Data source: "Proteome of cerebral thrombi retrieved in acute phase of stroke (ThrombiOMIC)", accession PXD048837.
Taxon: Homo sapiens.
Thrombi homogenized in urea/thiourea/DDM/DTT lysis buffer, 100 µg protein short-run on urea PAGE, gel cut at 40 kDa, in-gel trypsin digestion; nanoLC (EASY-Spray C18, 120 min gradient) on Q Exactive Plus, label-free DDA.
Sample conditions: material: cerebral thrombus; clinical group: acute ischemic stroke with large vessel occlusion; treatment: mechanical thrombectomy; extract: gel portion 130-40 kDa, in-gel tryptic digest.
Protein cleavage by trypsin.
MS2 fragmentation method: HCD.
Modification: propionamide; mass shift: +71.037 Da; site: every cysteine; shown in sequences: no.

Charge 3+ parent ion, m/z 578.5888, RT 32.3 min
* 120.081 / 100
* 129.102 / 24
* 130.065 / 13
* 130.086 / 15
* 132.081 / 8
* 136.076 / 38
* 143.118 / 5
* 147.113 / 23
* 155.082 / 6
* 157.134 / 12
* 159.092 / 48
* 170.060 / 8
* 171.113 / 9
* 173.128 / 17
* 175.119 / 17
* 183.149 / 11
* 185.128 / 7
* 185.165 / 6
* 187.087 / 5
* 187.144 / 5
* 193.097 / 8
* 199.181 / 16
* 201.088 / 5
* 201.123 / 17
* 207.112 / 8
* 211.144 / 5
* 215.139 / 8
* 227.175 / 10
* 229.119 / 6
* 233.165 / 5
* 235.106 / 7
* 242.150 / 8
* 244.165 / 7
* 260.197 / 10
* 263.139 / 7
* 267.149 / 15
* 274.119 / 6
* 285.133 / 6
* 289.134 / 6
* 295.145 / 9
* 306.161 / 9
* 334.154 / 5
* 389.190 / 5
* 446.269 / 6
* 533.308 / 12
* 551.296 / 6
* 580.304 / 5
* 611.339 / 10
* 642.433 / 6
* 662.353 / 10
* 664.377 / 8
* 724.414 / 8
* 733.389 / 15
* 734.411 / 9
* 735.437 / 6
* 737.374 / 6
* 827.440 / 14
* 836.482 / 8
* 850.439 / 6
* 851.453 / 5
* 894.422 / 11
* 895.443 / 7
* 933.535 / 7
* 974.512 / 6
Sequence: FFWEM[+15.9949]DEAESWIK, 99%
Modified residues: oxidation on M5; Theoretical neutral mass: 1732.7443 Da; Precursor error: +0.2 ppm; Matched intensity: 38%; Bond coverage: 6 of 12; Order not shown by the fragments: W3-E7, S10-W11
Identified fragments: immonium F = 120.081, y1-H2O+ = 129.102, y1-NH3+ = 130.086, y1+ = 147.113, immonium W = 159.092, y2+ = 260.197, a2+ = 267.149, b2+ = 295.145, y4+ = 533.308, y5+ = 662.353, y6+ = 733.389